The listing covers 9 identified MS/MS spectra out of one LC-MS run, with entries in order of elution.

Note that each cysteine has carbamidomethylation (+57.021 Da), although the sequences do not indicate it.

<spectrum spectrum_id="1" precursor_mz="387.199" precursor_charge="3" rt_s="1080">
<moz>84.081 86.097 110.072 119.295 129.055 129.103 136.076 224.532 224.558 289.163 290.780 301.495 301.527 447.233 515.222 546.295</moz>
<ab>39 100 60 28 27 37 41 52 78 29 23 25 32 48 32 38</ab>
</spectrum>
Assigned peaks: 447.233 = y5 | 546.295 = y6 | 515.222 = b5 | 289.163 = y3
Sequence: RDGDAVVSAGGR (strong)
Chemical formula: C45H78N18O18 | Calculated monoisotopic mass: 1158.5741 Da | Backbone bonds with an ion: 4 of 11 | Precursor neutral mass: 1158.575 Da

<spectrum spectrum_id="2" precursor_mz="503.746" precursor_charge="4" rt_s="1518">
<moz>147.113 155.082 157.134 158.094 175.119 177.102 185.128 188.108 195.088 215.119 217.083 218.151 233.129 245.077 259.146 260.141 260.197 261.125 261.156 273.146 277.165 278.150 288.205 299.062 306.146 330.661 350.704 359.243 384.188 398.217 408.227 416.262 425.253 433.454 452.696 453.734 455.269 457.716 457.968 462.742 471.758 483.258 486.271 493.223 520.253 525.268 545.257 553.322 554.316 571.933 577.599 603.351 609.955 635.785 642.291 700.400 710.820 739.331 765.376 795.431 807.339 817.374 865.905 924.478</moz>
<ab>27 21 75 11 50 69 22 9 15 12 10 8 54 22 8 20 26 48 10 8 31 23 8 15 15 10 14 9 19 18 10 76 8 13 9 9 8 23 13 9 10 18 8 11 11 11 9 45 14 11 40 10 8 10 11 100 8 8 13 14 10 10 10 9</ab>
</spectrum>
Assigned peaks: 416.262 = y4 | 157.134 = a2 | 175.119 = y1 | 553.322 = y5 | 577.599 = y17+++ | 277.165 = y5++ | 457.716 = y18++++ | 185.128 = b2 | 245.077 = internal-DE | 155.082 = internal-PG | 398.217 = y8++ | 195.088 = internal-GH | 795.431 = y8 | 457.968 = y18++++ isotope | 433.454 = y17++++ | 520.253 = y10++ | 642.291 = y12++ | 493.223 = y14+++ | 158.094 = y1-NH3 | 408.227 = internal-PPGVG | 217.083 = internal-DE-CO | 865.905 = y17++ | 817.374 = y16++ | 453.734 = y9-H2O++ | 462.742 = y9++ | 924.478 = y9 | 545.257 = y16+++ | 359.243 = y3 | 609.955 = y18+++ | 288.205 = y2 | 739.331 = y14++ | 710.820 = y13++
Sequence: ALPPGVGHDEDEGGQHGAIR (very strong)
Chemical formula: C84H130N28O30 | Calculated monoisotopic mass: 2010.9508 Da | Backbone bonds with an ion: 14 of 19 | Precursor neutral mass: 2010.955 Da

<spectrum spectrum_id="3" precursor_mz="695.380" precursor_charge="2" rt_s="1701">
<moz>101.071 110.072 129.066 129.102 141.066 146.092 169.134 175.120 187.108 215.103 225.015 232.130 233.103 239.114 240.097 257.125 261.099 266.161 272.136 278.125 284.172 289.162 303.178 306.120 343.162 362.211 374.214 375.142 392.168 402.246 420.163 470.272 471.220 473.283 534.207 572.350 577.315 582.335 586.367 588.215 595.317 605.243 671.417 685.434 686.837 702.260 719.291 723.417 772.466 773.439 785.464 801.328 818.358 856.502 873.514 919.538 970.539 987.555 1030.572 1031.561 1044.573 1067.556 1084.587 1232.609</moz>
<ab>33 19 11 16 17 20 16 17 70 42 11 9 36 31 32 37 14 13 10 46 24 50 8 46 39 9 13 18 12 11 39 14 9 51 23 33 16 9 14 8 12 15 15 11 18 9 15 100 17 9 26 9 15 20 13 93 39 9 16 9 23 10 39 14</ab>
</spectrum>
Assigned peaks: 723.417 = y7 | 919.538 = y9 | 187.108 = a2 | 215.103 = b2 | 343.162 = b3 | 101.071 = imm(Q) | 284.172 = y2 | 110.072 = imm(H) | 1030.572 = y10-NH3 | 129.102 = y1-H2O | 470.272 = y4 | 266.161 = y2-H2O | 362.211 = y7++ | 471.220 = b4
Sequence: DVQQPVPGVSVHK (very strong)
Chemical formula: C61H100N18O19 | Calculated monoisotopic mass: 1388.7412 Da | Backbone bonds with an ion: 6 of 12 | Precursor neutral mass: 1388.745 Da
Probable second peptide in the scan: SGTTGNTSVIVAGAR (2+), giving 175.120 = y1 | 303.178 = y3 | 374.214 = y4 | 473.283 = y5 | 586.367 = y6 | 685.434 = y7 | 772.466 = y8 | 873.514 = y9 | 987.555 = y10 | 1044.573 = y11

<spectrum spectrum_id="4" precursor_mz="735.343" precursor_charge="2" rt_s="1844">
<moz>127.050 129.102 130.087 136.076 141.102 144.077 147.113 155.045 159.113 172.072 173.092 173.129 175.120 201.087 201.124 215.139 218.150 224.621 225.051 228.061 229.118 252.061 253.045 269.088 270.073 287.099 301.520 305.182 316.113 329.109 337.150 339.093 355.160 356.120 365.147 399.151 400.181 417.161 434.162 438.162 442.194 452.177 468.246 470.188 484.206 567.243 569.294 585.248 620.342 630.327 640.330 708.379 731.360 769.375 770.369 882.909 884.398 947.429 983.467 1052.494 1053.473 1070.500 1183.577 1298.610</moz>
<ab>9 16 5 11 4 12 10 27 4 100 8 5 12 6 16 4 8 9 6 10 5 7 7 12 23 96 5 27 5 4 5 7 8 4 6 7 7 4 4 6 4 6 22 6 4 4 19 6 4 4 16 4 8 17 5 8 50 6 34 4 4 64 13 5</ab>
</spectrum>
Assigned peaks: 172.072 = b2 | 287.099 = b3 | 1070.500 = y10 | 884.398 = y8 | 983.467 = y9 | 155.045 = b2-NH3 | 305.182 = y3 | 270.073 = b3-NH3 | 468.246 = y4 | 569.294 = y5 | 769.375 = y7 | 201.124 = y2-NH3 | 640.330 = y6 | 129.102 = y1-H2O | 1183.577 = y11 | 269.088 = b3-H2O | 144.077 = a2 | 136.076 = imm(Y) | 147.113 = y1 | 218.150 = y2 | 173.092 = internal-AT | 400.181 = b4 | 201.087 = internal-EA | 470.188 = b5-NH3 | 316.113 = internal-DEA | 130.087 = y1-NH3 | 229.118 = internal-DL | 1298.610 = y12 | 1052.494 = y10-H2O | 1053.473 = y10-NH3 | 417.161 = internal-DEAT
Sequence: NGDLSVDEATYSAK (very strong)
Chemical formula: C61H96N16O26 | Calculated monoisotopic mass: 1468.6682 Da | Backbone bonds with an ion: 12 of 13 | Precursor neutral mass: 1468.671 Da

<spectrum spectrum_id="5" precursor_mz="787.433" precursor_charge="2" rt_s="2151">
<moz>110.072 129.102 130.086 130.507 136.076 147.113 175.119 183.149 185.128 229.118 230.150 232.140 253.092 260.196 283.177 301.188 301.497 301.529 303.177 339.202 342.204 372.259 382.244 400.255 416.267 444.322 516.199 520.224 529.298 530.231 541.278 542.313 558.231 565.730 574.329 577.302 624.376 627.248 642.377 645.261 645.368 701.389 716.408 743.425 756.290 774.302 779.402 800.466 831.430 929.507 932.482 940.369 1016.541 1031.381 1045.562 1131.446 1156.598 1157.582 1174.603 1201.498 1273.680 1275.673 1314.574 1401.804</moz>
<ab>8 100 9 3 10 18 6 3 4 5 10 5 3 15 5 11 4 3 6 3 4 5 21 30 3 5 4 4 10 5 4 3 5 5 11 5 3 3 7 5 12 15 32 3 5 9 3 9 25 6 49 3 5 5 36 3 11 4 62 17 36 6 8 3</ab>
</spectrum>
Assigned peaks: 1174.603 = y12 | 932.482 = y10 | 1045.562 = y11 | 1273.680 = y13 | 716.408 = y8 | 400.255 = b4 | 831.430 = y9 | 382.244 = b4-H2O | 701.389 = y14++ | 645.368 = y7 | 574.329 = y6 | 1156.598 = y12-H2O | 301.188 = b3 | 529.298 = b5 | 230.150 = internal-TK | 642.377 = b6 | 303.177 = y3 | 929.507 = b9 | 175.119 = y1 | 283.177 = b3-H2O | 232.140 = y2 | 372.259 = a4 | 229.118 = internal-VE | 342.204 = internal-VEL | 1157.582 = y12-NH3 | 185.128 = internal-LA | 624.376 = b6-H2O | 416.267 = y4 | 743.425 = b7
Sequence: ATKVELTDAAGTLAGR (very strong)
Chemical formula: C66H116N20O24 | Calculated monoisotopic mass: 1572.8471 Da | Backbone bonds with an ion: 13 of 15 | Precursor neutral mass: 1572.851 Da

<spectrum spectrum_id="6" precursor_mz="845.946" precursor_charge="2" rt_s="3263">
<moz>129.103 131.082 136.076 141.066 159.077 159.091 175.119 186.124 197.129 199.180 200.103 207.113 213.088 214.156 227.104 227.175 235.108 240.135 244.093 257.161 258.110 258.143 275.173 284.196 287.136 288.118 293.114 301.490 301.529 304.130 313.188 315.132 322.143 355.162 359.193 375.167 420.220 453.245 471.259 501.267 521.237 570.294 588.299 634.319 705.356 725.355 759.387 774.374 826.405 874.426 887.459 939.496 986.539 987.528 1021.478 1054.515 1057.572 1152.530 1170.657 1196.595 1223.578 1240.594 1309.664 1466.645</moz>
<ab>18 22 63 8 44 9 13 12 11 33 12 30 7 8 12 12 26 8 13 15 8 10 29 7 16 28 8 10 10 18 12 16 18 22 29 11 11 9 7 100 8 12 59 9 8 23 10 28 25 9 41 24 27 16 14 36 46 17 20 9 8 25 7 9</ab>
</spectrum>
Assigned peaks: 501.267 = y4 | 136.076 = imm(Y) | 588.299 = y5 | 1057.572 = y9 | 159.077 = internal-AS | 887.459 = y7 | 207.113 = a2 | 275.173 = y2 | 774.374 = y6 | 986.539 = y8 | 235.108 = b2 | 355.162 = internal-PEQ | 131.082 = internal-AS-CO | 1170.657 = y10 | 304.130 = b3-H2O | 129.103 = y1-H2O | 322.143 = b3 | 287.136 = internal-SAQ | 257.161 = y2-H2O | 200.103 = internal-AQ | 313.188 = internal-AQL | 227.104 = internal-PE | 570.294 = y5-H2O | 375.167 = b4-H2O | 258.143 = y2-NH3 | 159.091 = imm(W) | 634.319 = b6 | 258.110 = internal-EQ | 705.356 = b7 | 141.066 = internal-AS-H2O | 521.237 = b5 | 284.196 = internal-LAV
Sequence: YASAQLAVLWSPEQK (very strong)
Chemical formula: C78H119N19O23 | Calculated monoisotopic mass: 1689.8726 Da | Backbone bonds with an ion: 10 of 14 | Precursor neutral mass: 1689.877 Da
Probable second peptide in the scan: LIDQAMFDLDATPDK (2+), giving 227.175 = b2 | 359.193 = y3 | 759.387 = y7 | 1152.530 = y10 | 1466.645 = y13

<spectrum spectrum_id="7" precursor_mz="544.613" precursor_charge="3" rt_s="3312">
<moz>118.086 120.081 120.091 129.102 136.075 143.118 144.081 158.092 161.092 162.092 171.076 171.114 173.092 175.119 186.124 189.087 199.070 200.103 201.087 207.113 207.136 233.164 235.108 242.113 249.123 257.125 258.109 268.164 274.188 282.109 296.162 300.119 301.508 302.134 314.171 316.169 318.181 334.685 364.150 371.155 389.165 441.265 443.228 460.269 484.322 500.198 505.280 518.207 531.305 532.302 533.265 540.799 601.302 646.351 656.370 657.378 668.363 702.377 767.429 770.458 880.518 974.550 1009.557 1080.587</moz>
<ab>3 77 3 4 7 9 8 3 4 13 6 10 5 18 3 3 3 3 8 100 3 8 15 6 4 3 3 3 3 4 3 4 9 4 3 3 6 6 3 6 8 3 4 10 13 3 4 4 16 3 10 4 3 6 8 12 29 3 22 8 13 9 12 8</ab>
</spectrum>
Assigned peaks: 207.113 = a2 | 120.081 = imm(F) | 668.363 = y5 | 767.429 = y6 | 175.119 = y1 | 531.305 = y4 | 235.108 = b2 | 880.518 = y7 | 1009.557 = y8 | 460.269 = y3 | 201.087 = internal-AE | 1080.587 = y9 | 389.165 = internal-ESTA | 171.076 = internal-ST-H2O | 334.685 = y5++ | 173.092 = internal-TA | 302.134 = internal-TAE | 161.092 = internal-ST-CO | 540.799 = y9++ | 505.280 = y8++ | 314.171 = internal-AEI | 274.188 = y2 | 189.087 = internal-ST | 158.092 = y1-NH3 | 296.162 = internal-AEI-H2O | 364.150 = b3
Sequence: SFESTAEIVHAWVR (very strong)
Chemical formula: C74H110N20O22 | Calculated monoisotopic mass: 1630.8104 Da | Backbone bonds with an ion: 11 of 13 | Precursor neutral mass: 1630.817 Da

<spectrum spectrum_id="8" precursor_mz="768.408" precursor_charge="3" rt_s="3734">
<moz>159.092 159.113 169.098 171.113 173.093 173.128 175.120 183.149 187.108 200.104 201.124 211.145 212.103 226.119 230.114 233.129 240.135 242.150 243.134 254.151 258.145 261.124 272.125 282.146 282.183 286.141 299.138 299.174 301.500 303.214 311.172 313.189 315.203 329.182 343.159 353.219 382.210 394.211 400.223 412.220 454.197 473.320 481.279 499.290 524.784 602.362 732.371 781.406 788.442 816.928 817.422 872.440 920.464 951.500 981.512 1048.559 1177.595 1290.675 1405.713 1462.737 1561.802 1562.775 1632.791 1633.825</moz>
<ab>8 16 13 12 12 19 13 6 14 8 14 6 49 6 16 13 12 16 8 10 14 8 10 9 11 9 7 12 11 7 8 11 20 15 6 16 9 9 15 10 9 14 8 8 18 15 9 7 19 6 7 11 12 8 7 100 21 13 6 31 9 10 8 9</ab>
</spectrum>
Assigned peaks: 1048.559 = y8 | 212.103 = b3-H2O | 1462.737 = y12 | 1177.595 = y9 | 173.128 = internal-LS-CO | 788.442 = y6 | 524.784 = y8++ | 230.114 = b3 | 242.150 = internal-LQ | 329.182 = internal-SLQ | 400.223 = internal-SLQA | 602.362 = y5 | 201.124 = internal-LS | 473.320 = y4 | 258.145 = internal-GLS | 1290.675 = y10 | 233.129 = internal-PY-CO | 240.135 = internal-GLS-H2O | 171.113 = internal-GL | 173.093 = b2 | 299.174 = internal-QAV | 313.189 = internal-LQA | 872.440 = y15-NH3++ | 272.125 = internal-VGD | 412.220 = b5-H2O | 1561.802 = y13 | 286.141 = internal-GDL | 951.500 = y7 | 311.172 = internal-SLQ-H2O | 243.134 = internal-LE | 159.092 = imm(W) | 261.124 = internal-PY | 200.104 = internal-QA | 781.406 = y13++ | 303.214 = y2 | 817.422 = y14++ isotope | 816.928 = y14++ | 1405.713 = y11 | 343.159 = internal-AVGD
Sequence: ATGLSLQAVGDLEPYWEAVRK (very strong)
Chemical formula: C104H163N27O32 | Calculated monoisotopic mass: 2302.1957 Da | Backbone bonds with an ion: 14 of 20 | Precursor neutral mass: 2302.202 Da

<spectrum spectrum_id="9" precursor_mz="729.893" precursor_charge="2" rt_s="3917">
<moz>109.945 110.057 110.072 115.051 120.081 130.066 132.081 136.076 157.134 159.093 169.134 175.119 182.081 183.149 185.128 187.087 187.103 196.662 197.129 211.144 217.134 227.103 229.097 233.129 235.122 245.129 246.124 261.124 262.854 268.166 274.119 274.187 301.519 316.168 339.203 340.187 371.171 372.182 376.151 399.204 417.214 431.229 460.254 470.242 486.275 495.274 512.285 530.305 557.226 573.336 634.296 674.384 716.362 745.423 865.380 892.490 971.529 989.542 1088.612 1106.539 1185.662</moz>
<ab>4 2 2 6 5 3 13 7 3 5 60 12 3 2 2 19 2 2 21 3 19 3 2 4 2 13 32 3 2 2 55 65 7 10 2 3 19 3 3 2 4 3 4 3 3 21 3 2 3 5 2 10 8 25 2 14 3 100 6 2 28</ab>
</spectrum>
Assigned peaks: 989.542 = y9 | 274.187 = y2 | 169.134 = internal-PV-CO | 274.119 = b2 | 246.124 = a2 | 1185.662 = y11 | 745.423 = y7 | 197.129 = internal-PV | 495.274 = y9++ | 217.134 = internal-PF-CO | 371.171 = b3 | 892.490 = y8 | 245.129 = internal-PF | 175.119 = y1 | 674.384 = y6 | 316.168 = internal-PFA | 1088.612 = y10 | 573.336 = y5 | 120.081 = imm(F) | 159.093 = imm(W) | 460.254 = y4 | 417.214 = internal-PFAT | 971.529 = y9-H2O | 470.242 = b4 | 157.134 = internal-LA-CO | 512.285 = internal-PVPFA | 486.275 = y9-H2O++ | 185.128 = internal-LA
Sequence: SWPVPFATLADVR (very strong)
Chemical formula: C69H103N17O18 | Calculated monoisotopic mass: 1457.7667 Da | Backbone bonds with an ion: 10 of 12 | Precursor neutral mass: 1457.771 Da

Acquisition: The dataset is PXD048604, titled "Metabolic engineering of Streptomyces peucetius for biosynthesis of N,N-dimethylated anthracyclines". Species: Streptomyces peucetius subsp. caesius. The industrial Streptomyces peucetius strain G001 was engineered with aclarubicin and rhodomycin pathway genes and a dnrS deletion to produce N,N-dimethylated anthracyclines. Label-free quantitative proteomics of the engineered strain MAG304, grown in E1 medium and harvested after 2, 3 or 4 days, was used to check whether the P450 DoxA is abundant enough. The protease used was trypsin. The instrument in this experiment was Q Exactive HF; ions were fragmented by HCD.